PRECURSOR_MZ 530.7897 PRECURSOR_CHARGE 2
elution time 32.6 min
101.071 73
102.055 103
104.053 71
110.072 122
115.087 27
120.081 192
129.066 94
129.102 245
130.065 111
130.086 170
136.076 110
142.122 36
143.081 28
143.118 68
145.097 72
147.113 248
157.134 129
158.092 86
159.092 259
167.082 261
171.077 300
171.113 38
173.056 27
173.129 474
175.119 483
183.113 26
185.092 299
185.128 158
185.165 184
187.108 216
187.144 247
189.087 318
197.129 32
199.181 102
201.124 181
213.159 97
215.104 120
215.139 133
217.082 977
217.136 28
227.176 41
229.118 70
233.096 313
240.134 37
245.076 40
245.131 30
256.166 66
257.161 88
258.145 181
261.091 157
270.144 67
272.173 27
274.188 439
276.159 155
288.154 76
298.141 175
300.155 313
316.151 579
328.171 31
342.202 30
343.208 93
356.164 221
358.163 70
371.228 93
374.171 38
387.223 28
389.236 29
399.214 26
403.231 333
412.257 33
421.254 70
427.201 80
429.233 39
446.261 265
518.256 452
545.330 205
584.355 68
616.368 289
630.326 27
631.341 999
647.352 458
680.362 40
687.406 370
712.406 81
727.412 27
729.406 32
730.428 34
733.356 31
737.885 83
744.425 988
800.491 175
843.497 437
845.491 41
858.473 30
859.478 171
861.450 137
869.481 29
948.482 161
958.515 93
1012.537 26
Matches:
1) EMLAAVGLEK	0.99
Elemental formula: C46H81N11O15S | Theoretical neutral mass: 1059.5634 Da | Mass error: +1.3 ppm | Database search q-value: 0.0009 | Measured neutral mass: 1059.565 Da
Peaks accounted for: y7 687.406; a2 233.096; y6 616.368; y4 446.261; y1 147.113; y1-H2O 129.102; b3-H2O 356.164; y5 545.330; y2-H2O 258.145; y8 800.491; y1-NH3 130.086; b2 261.091; y2 276.159; a1 102.055; y3-H2O 371.228; b4-H2O 427.201; immonium M 104.053; y4-NH3 429.233; b3 374.171; y3 389.236
Probably mixed in: TDVLLDEVR/2 at m/z 530.29, with y1 175.119; b2 217.082; y2 274.188; b3 316.151; y3 403.231; y4 518.256; y5 631.341; y6 744.425; y7 843.497

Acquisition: Digestion enzyme: trypsin. The mass spectrometer used for acquisition was Q Exactive.